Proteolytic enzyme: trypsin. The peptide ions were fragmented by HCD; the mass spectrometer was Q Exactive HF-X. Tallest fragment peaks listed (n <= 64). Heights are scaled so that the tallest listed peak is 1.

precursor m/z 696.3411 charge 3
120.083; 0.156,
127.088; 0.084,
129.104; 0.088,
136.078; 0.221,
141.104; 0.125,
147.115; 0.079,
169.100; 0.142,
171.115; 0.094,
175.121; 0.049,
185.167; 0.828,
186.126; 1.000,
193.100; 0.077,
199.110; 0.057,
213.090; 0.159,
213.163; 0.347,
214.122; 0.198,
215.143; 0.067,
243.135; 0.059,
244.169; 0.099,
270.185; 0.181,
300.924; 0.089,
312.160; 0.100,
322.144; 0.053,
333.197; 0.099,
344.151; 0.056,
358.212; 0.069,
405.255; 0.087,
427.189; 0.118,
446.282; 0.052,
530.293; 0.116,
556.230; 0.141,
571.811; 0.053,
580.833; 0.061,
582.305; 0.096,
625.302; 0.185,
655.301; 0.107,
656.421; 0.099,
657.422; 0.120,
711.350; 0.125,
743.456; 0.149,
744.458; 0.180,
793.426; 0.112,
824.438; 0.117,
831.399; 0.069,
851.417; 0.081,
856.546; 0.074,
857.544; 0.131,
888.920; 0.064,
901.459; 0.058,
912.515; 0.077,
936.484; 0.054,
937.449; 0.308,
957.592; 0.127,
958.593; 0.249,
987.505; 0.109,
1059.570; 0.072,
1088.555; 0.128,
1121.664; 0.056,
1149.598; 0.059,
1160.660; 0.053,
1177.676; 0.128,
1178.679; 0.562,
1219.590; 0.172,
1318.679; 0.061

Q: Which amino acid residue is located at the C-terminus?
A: Residue: lysine (K).

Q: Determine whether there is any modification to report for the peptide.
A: No modification to report.

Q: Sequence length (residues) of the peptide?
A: Length: 18 residues.

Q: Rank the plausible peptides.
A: NVPDVDEVMTYIESHNPK (0.99)

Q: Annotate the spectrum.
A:
147.12  y1
244.17  y2
358.21  y3
582.31  y5
711.35  y6
824.44  y7
987.51  y8
1088.56  y9
1219.59  y10
1318.68  y11
831.40  y14^2
888.92  y15^2
937.45  y16^2
625.30  y16^3
214.12  b2
129.10  y1-18
186.13  a2
312.16  int VPD
344.15  int VDE
427.19  int PDVD
556.23  int PDVDE
655.30  int PDVDEV
136.08  imm. Y
Further peaks fit a co-eluting peptide: LVGYTISPILWK, 2+, precursor 695.42. Ions: b2 213.16, b3 270.19, y2 333.20, y3 446.28, y5 656.42, y6 743.46, y7 856.55, y8 957.59, y10 1177.68